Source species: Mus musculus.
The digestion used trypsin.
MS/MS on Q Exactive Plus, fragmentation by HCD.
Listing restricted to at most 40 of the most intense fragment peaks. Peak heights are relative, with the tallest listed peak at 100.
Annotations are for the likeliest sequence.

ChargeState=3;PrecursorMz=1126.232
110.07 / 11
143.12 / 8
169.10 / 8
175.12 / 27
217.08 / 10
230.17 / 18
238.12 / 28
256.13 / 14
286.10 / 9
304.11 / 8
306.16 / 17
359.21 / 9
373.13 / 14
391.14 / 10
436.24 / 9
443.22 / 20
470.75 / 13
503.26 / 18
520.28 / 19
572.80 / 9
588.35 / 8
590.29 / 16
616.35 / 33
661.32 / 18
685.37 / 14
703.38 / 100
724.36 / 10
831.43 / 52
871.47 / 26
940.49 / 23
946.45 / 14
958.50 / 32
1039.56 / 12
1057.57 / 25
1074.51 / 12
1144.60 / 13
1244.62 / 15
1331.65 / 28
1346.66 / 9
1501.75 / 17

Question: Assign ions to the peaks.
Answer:
175.12  y1 +R
306.16  y2 +M
443.22  y3 +H
590.29  y4 +F
661.32  y5 +A
831.43  y7 +GL
946.45  y8 +D
1074.51  y9 +Q
1244.62  y11 +GL
1331.65  y12 +S
1501.75  y14 +GI
359.21  b1 +(+229.16)-E
503.26  b3 +GS
616.35  b4 +L
703.38  b5 +S
871.47  b7 +PA
958.50  b8 +S
1057.57  b9 +V
1144.60  b10 +S
1346.66  b12 +SD
685.37  b5-H2O
940.49  b8-H2O
1039.56  b9-H2O
588.35  a4
169.10  internal PA
217.08  internal DT
238.12  internal SPA-H2O
256.13  internal SPA
286.10  internal SDT-H2O
304.11  internal SDT
391.14  internal SSDT
110.07  H immonium
230.17  tag ion

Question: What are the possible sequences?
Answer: (+229.16)-EGSLSPASVSSDTLSDLGISGLQDGLAFHMR - very high, 99%

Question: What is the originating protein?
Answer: Acetyl-CoA carboxylase 1 (Acaca, Q5SWU9), residues 45 to 75.

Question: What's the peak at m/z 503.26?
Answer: m/z 503.26: b3, the first 3 residues (EGS), charge 1+.

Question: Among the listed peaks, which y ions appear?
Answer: y1, y2, y3, y4, y5, y7, y8, y9, y11, y12 and y14.